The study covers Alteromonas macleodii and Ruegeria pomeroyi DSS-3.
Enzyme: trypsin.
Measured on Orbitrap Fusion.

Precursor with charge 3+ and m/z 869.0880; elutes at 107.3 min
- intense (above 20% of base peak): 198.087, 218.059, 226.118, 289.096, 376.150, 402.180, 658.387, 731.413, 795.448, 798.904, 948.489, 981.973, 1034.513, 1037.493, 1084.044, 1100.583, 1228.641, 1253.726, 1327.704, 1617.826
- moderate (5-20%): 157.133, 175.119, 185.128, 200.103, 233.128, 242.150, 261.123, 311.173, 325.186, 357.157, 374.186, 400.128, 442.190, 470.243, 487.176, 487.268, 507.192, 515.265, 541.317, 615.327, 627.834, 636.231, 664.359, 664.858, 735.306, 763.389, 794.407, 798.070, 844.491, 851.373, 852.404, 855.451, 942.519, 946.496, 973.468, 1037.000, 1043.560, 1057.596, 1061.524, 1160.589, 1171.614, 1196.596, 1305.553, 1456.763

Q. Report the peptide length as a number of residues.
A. A total of 24 residues.

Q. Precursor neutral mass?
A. It is 2604.242 Da, since (m/z − 1.00728) × 3 gives that value.

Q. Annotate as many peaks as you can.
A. y(1) at 175.119, y(6) at 658.387, y(7) at 795.448, y(8) at 942.519, y(9) at 1043.560, y(10) at 1100.583, y(11) at 1171.614, y(12) at 1228.641, y(13) at 1327.704, y(13)^2+ at 664.359, y(14) at 1456.763, y(15)^2+ at 794.407, y(18)^2+ at 981.973, b(2) at 218.059, b(3) at 289.096, b(4) at 402.180, b(5) at 515.265, y(19)-H2O^2+ at 1037.000, y(19)-NH3^2+ at 1037.493, a(4) at 374.186, a(5) at 487.268, int AI-CO at 157.133, int AI at 185.128, int QP at 226.118, int PY-CO at 233.128, int LQ at 242.150, int PY at 261.123, int PYD at 376.150, int PYDM at 507.192, int PYDME at 636.231, int PYDMEV at 735.306, y(13)^2+ M+1 at 664.858

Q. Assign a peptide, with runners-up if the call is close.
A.
- GC[+57.0215]AILQPYDMEVGAGTFHPATTLR - confident

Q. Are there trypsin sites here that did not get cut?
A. No, none.

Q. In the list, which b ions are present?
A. b2, b3, b4 and b5.